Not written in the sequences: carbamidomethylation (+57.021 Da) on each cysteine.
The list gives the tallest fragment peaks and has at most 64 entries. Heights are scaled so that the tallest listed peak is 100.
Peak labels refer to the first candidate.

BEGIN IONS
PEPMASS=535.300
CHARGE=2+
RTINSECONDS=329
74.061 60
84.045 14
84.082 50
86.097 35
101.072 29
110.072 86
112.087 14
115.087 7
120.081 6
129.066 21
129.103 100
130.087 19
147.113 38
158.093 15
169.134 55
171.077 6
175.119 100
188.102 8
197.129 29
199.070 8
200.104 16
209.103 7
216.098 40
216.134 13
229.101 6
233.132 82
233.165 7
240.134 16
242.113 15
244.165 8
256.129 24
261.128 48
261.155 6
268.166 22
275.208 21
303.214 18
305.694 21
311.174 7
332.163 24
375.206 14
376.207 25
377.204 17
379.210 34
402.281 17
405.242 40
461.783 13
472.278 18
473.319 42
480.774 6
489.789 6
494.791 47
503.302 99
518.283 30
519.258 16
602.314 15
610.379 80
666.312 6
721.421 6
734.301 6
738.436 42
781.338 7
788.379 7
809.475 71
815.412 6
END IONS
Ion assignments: 175.119 y1 | 303.214 y2 | 402.281 y3 | 473.319 y4 | 610.379 y5 | 305.694 y5++ | 738.436 y6 | 809.475 y7 | 405.242 y7++ | 461.783 y8++ | 261.128 b2 | 332.163 b3 | 158.093 y1-NH3 | 197.129 b2-CH4SO | 268.166 b3-CH4SO | 233.132 a2 | 503.302 precursor-CH4SO++ | 200.104 int. AQ | 209.103 int. HA | 84.045 Q-NH3 immonium | 84.082 K-NH3 immonium | 86.097 L/I immonium | 101.072 Q immonium | 110.072 H immonium | 112.087 R-NH3 immonium
Possible identities:
  M[+15.9949]LAQHAVKR 99%
Molecular formula: C45H80N16O12S | Calculated mass: 1068.5862 Da | Intensity explained: 57% | Cleavages seen: 8 of 8 | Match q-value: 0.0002 | From protein: Dolichyl-diphosphooligosaccharide--protein glycosyltransferase subunit 2 (Rpn2, Q9DBG6) | Position in protein: 620-628

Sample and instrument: Sample from Mus musculus. The proteins underwent trypsin digestion. The mass spectrometer was Q Exactive.